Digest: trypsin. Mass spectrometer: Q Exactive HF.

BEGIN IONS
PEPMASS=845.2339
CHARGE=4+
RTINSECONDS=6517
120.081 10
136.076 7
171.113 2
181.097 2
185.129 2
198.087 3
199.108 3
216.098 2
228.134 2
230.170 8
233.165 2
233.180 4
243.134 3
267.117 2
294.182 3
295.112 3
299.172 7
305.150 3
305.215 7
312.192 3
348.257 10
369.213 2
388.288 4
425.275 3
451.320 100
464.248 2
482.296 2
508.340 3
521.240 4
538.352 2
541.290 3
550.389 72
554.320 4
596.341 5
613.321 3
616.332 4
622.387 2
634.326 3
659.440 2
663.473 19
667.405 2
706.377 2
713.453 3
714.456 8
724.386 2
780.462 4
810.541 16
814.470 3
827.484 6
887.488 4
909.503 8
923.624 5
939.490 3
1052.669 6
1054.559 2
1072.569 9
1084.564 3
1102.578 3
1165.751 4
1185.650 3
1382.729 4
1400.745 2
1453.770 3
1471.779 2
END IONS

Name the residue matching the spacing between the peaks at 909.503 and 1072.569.
Gap of 163.066 observed, consistent with residue mass 163.063 for tyrosine (Y).

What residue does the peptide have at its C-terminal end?
K, lysine.

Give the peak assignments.
y1 +K(+304.21): 451.32
y2 +V: 550.39
y3 +L: 663.47
y4 +F: 810.54
y5 +L: 923.62
y6 +E: 1052.67
y7 +I: 1165.75
b2 +IG: 171.11
b3 +Q: 299.17
b6 +PSI: 596.34
b8 +AL: 780.46
b9 +E: 909.50
b10 +Y: 1072.57
b11 +I: 1185.65
b13 +NT: 1400.75
b14 +A: 1471.78
b10-H2O: 1054.56
b13-H2O: 1382.73
b14-H2O: 1453.77
int TP-H2O: 181.10
int IA: 185.13
int NT-H2O: 198.09
int TP: 199.11
int NT: 216.10
int IN: 228.13
int LE: 243.13
int PTL-H2O: 294.18
int PTL: 312.19
int PSIA: 369.21
int PTLI: 425.28
int PSIAL: 482.30
int PTLIE: 554.32
int PTLIEL: 667.41
F immonium: 120.08
Y immonium: 136.08
cleaved tag: 305.22

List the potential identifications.
IGQPSIALEYINTAIESTPTLIELFLVK(+304.21)
Reliability: near certain, 99%

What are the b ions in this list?
b2, b3, b6, b8, b9, b10, b11, b13 and b14.

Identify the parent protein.
N(alpha)-acetyltransferase 15, NatA auxiliary subunit (Naa15, D3ZD89), residues 387 to 414.

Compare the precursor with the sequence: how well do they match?
m/z calculated: 845.2340. Resulting error: -0.1 ppm.